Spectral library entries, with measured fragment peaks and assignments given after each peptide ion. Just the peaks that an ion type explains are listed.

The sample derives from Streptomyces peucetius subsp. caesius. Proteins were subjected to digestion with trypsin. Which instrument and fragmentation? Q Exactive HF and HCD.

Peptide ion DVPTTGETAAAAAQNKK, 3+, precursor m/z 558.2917
129.103   56 y1-H2O, 130.087   23 y1-NH3, 143.081   9 internal-AA, 147.113   23 y1,
171.113   19 internal-PT-CO, 187.108   100 a2, 199.108   12 internal-PT, 215.102   14 b2,
243.145   9 internal-NK, 401.236   9 y8 2+, 517.310   10 y4, 588.349   27 y5,
630.828   12 y13 2+, 659.392   28 y6, 681.358   9 y14 2+, 681.856   10 y14 2+ M+1,
729.880   11 y15 2+, 730.421   34 y7, 801.461   26 y8, 872.499   18 y9,
973.532   13 y10
Est. probability: 99%